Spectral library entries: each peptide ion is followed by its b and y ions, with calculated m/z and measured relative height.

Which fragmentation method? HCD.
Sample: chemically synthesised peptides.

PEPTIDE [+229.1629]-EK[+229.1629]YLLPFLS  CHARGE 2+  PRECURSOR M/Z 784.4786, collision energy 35
- {219.13, 5.0} = y2
- {359.21, 5.0} = b1
- {366.20, 1.0} = y3
- {463.26, 11.0} = y4
- {496.81, 69.0} = b4++
- {553.35, 100.0} = b5++
- {576.34, 1.0} = y5
- {601.88, 16.0} = b6++
- {675.42, 26.0} = b7++
- {716.47, 4.0} = b2
- {731.96, 3.0} = b8++
- {879.53, 10.0} = b3
- {992.62, 18.0} = b4
- {1105.70, 16.0} = b5

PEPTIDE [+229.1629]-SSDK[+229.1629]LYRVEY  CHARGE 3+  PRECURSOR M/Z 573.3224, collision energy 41
- {182.08, 22.0} = y1
- {317.20, 9.0} = b1
- {404.23, 12.0} = b2
- {438.76, 67.0} = b4++
- {495.31, 100.0} = b5++
- {519.26, 46.0} = b3
- {566.29, 16.0} = y4
- {576.84, 55.0} = b6++
- {600.35, 40.0} = y7++
- {701.38, 29.0} = y9++
- {729.36, 17.0} = y5
- {842.44, 13.0} = y6

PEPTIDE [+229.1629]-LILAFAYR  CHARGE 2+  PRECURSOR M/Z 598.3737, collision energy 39
- {175.12, 81.0} = y1
- {338.18, 8.0} = y2
- {343.25, 72.0} = b1
- {409.22, 9.0} = y3
- {456.34, 56.0} = b2
- {556.29, 10.0} = y4
- {569.42, 49.0} = b3
- {627.32, 23.0} = y5
- {640.46, 100.0} = b4
- {740.41, 38.0} = y6
- {787.53, 67.0} = b5
- {853.49, 63.0} = y7
- {858.57, 49.0} = b6
- {1021.63, 10.0} = b7

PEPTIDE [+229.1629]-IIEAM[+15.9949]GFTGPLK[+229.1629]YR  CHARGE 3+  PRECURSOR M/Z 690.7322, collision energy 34
- {175.12, 48.5} = y1
- {338.18, 14.1} = y2
- {343.25, 100.0} = b1
- {348.22, 3.0} = y3++
- {453.29, 24.2} = y5++
- {456.34, 38.4} = b2
- {481.80, 77.8} = y6++
- {532.33, 30.3} = y7++
- {585.38, 50.5} = b3
- {605.86, 15.1} = y8++
- {634.37, 38.4} = y9++
- {656.42, 48.5} = b4
- {695.44, 4.0} = y3
- {707.89, 6.1} = y10++
- {743.41, 16.2} = y11++
- {803.45, 13.1} = b5
- {807.93, 13.1} = y12++
- {860.47, 16.2} = b6
- {864.47, 21.2} = y13++
- {867.01, 5.1} = b12++
- {905.58, 12.1} = y5
- {948.54, 12.1} = b13++
- {962.60, 19.2} = y6
- {1007.54, 4.0} = b7
- {1063.65, 16.2} = y7
- {1267.74, 8.1} = y9

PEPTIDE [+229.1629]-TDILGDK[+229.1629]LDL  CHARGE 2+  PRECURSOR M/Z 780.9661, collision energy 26
- {331.22, 6.0} = b1
- {446.24, 26.0} = b2
- {559.33, 8.0} = b3
- {601.36, 6.0} = b7++
- {657.91, 13.0} = b8++
- {672.41, 9.0} = b4
- {715.42, 100.0} = b9++
- {717.47, 27.0} = y4
- {729.43, 2.0} = b5
- {832.50, 2.0} = y5
- {844.46, 24.0} = b6
- {889.52, 8.0} = y6
- {1002.60, 6.0} = y7
- {1115.69, 12.0} = y8
- {1230.71, 3.0} = y9

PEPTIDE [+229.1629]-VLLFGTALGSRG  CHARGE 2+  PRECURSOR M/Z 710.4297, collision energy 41
- {232.14, 6.0} = y2
- {319.17, 7.0} = y3
- {329.24, 100.0} = b1
- {376.19, 9.0} = y4
- {442.32, 82.0} = b2
- {489.28, 10.0} = y5
- {555.41, 70.0} = b3
- {560.32, 11.0} = y6
- {661.36, 12.0} = y7
- {672.91, 4.0} = b11++
- {702.48, 28.0} = b4
- {718.38, 33.0} = y8
- {759.50, 35.0} = b5
- {860.54, 36.0} = b6
- {865.45, 57.0} = y9
- {931.58, 26.0} = b7
- {978.54, 54.0} = y10
- {1044.67, 6.0} = b8
- {1091.62, 85.0} = y11
- {1101.69, 3.0} = b9
- {1188.72, 3.0} = b10

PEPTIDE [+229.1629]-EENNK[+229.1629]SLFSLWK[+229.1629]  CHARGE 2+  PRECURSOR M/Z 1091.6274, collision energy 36
- {359.21, 23.0} = b1
- {376.28, 100.0} = y1
- {488.26, 23.0} = b2
- {562.36, 65.0} = y2
- {602.30, 10.0} = b3
- {637.36, 14.0} = b7++
- {675.44, 22.0} = y3
- {710.90, 12.0} = b8++
- {716.34, 18.0} = b4
- {733.96, 7.0} = y8++
- {754.41, 42.0} = b9++
- {762.47, 39.0} = y4
- {790.98, 8.0} = y9++
- {810.95, 27.0} = b10++
- {848.00, 15.0} = y10++
- {903.99, 10.0} = b11++
- {909.54, 31.0} = y5
- {912.52, 25.0} = y11++
- {1022.62, 11.0} = y6
- {1073.60, 44.0} = b5
- {1109.66, 31.0} = y7
- {1160.63, 31.0} = b6
- {1273.72, 26.0} = b7
- {1420.78, 21.0} = b8
- {1507.82, 21.0} = b9
- {1620.90, 16.0} = b10
- {1806.98, 7.0} = b11
- {1824.04, 7.0} = y11

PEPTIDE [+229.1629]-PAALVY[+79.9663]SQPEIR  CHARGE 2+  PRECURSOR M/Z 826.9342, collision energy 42
- {175.12, 87.0} = y1
- {288.20, 100.0} = y2
- {327.22, 6.0} = b1
- {398.26, 80.0} = b2
- {417.25, 3.0} = y3
- {469.30, 98.0} = b3
- {514.30, 56.0} = y4
- {582.38, 93.0} = b4
- {642.36, 10.0} = y5
- {681.45, 67.0} = b5
- {729.39, 11.0} = y6
- {924.48, 15.0} = b6
- {972.42, 6.0} = y7
- {1011.51, 6.0} = b7
- {1071.49, 7.0} = y8
- {1139.57, 8.0} = b8
- {1184.57, 7.0} = y9
- {1255.61, 9.0} = y10
- {1326.65, 7.0} = y11
- {1478.75, 7.0} = b11

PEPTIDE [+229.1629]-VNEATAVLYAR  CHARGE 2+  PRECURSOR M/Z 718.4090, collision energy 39
- {175.12, 100.0} = y1
- {246.16, 15.0} = y2
- {329.24, 60.0} = b1
- {409.22, 16.0} = y3
- {443.28, 24.0} = b2
- {522.30, 15.0} = y4
- {572.32, 39.0} = b3
- {621.37, 8.0} = y5
- {643.36, 33.0} = b4
- {692.41, 15.0} = y6
- {744.41, 38.0} = b5
- {793.46, 16.0} = y7
- {815.45, 86.0} = b6
- {864.49, 38.0} = y8
- {914.51, 70.0} = b7
- {993.54, 17.0} = y9
- {1027.60, 30.0} = b8
- {1107.58, 47.0} = y10
- {1190.66, 5.0} = b9

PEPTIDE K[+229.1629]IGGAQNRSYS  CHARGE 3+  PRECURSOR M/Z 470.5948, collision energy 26
- {106.05, 36.0} = y1
- {269.11, 10.0} = y2
- {471.35, 100.0} = b2
- {527.82, 17.0} = b8++
- {528.37, 20.0} = b3
- {571.34, 67.0} = b9++
- {585.39, 39.0} = b4
- {626.29, 55.0} = y5
- {652.87, 73.0} = b10++
- {656.43, 20.0} = b5
- {754.35, 60.0} = y6
- {825.38, 9.0} = y7
- {882.41, 16.0} = y8
- {939.43, 34.0} = y9

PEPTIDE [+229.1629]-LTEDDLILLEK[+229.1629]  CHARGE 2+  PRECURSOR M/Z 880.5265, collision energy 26
- {343.25, 49.0} = b1
- {376.28, 80.0} = y1
- {444.30, 7.0} = b2
- {505.32, 46.0} = y2
- {573.34, 21.0} = b3
- {618.40, 49.0} = y3
- {688.37, 79.0} = b4
- {731.49, 71.0} = y4
- {803.40, 100.0} = b5
- {844.57, 26.0} = y5
- {916.48, 32.0} = b6
- {957.65, 82.0} = y6
- {1029.57, 53.0} = b7
- {1072.68, 60.0} = y7
- {1142.65, 35.0} = b8
- {1187.71, 20.0} = y8
- {1255.73, 28.0} = b9
- {1316.75, 10.0} = y9
- {1384.78, 44.0} = b10
- {1417.80, 40.0} = y10

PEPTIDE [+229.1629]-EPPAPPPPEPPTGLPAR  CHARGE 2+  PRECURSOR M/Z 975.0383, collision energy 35
- {175.12, 6.0} = y1
- {343.21, 7.0} = y3
- {359.21, 88.0} = b1
- {404.74, 10.0} = y8++
- {456.27, 29.0} = b2
- {513.31, 3.0} = y5
- {517.79, 2.0} = y10++
- {553.32, 5.0} = b3
- {566.31, 43.0} = y11++
- {614.36, 1.0} = y6
- {614.84, 22.0} = y12++
- {624.36, 46.0} = b4
- {663.36, 37.0} = y13++
- {698.88, 2.0} = y14++
- {711.41, 3.0} = y7
- {721.41, 6.0} = b5
- {747.41, 1.0} = y15++
- {795.94, 53.0} = y16++
- {808.47, 100.0} = y8
- {818.46, 1.0} = b6
- {937.51, 2.0} = y9
- {1034.56, 16.0} = y10
- {1131.62, 37.0} = y11
- {1141.61, 7.0} = b9
- {1228.67, 49.0} = y12
- {1325.72, 81.0} = y13
- {1396.76, 14.0} = y14
- {1493.78, 21.0} = b13
- {1590.86, 49.0} = y16

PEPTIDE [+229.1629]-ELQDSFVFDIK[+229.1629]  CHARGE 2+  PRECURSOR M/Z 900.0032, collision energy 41
- {359.21, 100.0} = b1
- {376.28, 80.0} = y1
- {472.30, 41.0} = b2
- {489.36, 85.0} = y2
- {600.36, 22.0} = b3
- {604.39, 18.0} = y3
- {715.38, 80.0} = b4
- {751.46, 20.0} = y4
- {802.41, 39.0} = b5
- {949.48, 40.0} = b6
- {997.59, 2.0} = y6
- {1048.55, 14.0} = b7
- {1084.62, 6.0} = y7
- {1195.62, 5.0} = b8
- {1199.65, 3.0} = y8
- {1310.65, 15.0} = b9
- {1327.71, 2.0} = y9
- {1423.73, 1.0} = b10